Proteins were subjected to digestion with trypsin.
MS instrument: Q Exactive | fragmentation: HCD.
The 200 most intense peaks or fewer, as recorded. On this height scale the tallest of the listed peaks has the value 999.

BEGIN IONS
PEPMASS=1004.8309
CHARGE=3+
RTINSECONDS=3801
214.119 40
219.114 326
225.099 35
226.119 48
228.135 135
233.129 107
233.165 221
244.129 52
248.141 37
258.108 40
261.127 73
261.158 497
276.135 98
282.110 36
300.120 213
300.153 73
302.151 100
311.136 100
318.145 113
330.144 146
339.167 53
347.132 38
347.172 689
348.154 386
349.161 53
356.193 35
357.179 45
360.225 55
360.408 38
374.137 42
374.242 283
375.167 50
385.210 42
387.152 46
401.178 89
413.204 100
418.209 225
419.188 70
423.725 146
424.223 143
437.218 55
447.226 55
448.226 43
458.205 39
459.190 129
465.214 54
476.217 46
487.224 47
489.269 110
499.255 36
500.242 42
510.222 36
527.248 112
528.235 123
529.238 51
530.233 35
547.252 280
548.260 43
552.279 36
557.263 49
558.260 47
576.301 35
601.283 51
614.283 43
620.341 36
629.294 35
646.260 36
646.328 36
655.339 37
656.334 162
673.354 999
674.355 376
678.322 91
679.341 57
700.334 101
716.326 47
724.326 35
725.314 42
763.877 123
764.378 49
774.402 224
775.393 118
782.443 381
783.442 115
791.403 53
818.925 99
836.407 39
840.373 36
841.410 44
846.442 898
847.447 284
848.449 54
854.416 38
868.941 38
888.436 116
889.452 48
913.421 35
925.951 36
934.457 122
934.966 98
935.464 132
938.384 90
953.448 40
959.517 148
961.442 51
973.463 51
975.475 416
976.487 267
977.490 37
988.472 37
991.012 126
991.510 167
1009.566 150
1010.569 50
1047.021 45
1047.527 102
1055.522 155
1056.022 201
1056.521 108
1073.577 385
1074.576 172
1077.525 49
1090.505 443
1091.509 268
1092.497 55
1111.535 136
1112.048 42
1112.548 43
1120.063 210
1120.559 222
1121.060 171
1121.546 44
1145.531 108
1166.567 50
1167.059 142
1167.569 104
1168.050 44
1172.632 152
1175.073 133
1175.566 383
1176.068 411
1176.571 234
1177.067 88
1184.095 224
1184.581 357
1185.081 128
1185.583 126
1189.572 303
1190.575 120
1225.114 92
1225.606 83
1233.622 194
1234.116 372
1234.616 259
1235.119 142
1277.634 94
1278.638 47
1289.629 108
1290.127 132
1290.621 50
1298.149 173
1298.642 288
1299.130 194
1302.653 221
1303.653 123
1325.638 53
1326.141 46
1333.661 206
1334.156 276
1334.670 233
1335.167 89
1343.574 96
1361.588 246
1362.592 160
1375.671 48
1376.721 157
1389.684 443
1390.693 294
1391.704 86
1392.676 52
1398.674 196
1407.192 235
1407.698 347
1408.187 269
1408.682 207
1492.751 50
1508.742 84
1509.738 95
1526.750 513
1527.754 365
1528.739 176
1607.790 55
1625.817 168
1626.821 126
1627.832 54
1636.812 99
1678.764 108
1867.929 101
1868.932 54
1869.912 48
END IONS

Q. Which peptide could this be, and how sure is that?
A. AQFAEVQEQ(+0.98)LNQVHSLVDSNTPSDLNK
P(correct): 85%

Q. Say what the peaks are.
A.
673.354  y6+
347.172  b3+
1526.750  y14+
261.158  y2+
1090.505  y10+
1389.684  y13+
975.475  y9+
1176.068  y21-NH3++ M+1
348.154  FAE internal
1175.566  y21-NH3++
674.355  y6+ M+1
1234.116  y22++ M+1
1527.754  y14+ M+1
1407.698  y25++ M+1
219.114  FA internal
1189.572  y11+
1390.693  y13+ M+1
1298.642  y23++ M+1
374.242  y3+
547.252  b5+
1334.156  y24++ M+1
1091.509  y10+ M+1
1234.616  y22++ M+2
1407.192  y25++
1176.571  y21-NH3++ M+2
418.209  b4+
774.402  y7+
1184.095  y21++
1120.559  y20++ M+1
1302.653  y12+
300.120  PSD internal
1120.063  y20++
1333.661  y24++
1056.022  y19++ M+1
1398.674  y25-NH3++
1233.622  y22++
1298.149  y23++
1121.060  y20++ M+2
1625.817  y15+
991.510  y18++ M+1
656.334  y6-NH3+
1055.522  y19++
330.144  b3-NH3+
1235.119  y22++ M+3
1111.535  b20-NH3++
228.135  VQ internal
1175.073  y21-H2O++
1290.127  y23-NH3++ M+1
935.464  y17++ M+2
1626.821  y15+ M+1
991.012  y18++
1303.653  y12+ M+1
763.877  y14++
934.457  y17++
1190.575  y11+ M+1
888.436  y8+
527.248  PSDLN internal
489.269  y4+
1145.531  b10+
1289.629  y23-NH3++
1056.521  y19++ M+2
1047.527  y19-NH3++ M+1
1867.929  y17+
413.204  PSDL internal
276.135  QF internal
934.966  y17++ M+1
1509.738  y14-NH3+
1225.114  y22-NH3++
401.178  b4-NH3+
1177.067  y21-NH3++ M+3
1391.704  y13+ M+2
1508.742  y14-H2O+
1225.606  y22-NH3++ M+1
447.226  FAEV internal
1607.790  y15-H2O+
1868.932  y17+ M+1
1627.832  y15+ M+2
339.167  EVQ-H2O internal
244.129  y2-NH3+
1290.621  y23-NH3++ M+2
764.378  y14++ M+1
476.217  QFAE internal
387.152  QEQ(+0.98) internal
357.179  EVQ internal
1047.021  y19-NH3++
548.260  b5+ M+1
258.108  QE internal
868.941  y16-NH3++
655.339  y6-H2O+
248.141  QF-CO internal
646.328  b6+
282.110  PSD-H2O internal
925.951  y17-NH3++
629.294  b6-NH3+
576.301  y5+
530.233  b5-NH3+
356.193  LNQ internal
225.099  HS internal

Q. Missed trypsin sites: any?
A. None present.

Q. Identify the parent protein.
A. PH domain-containing protein DDB_G0275795 (DDB_G0275795, Q1ZXL0), residues 6 to 32.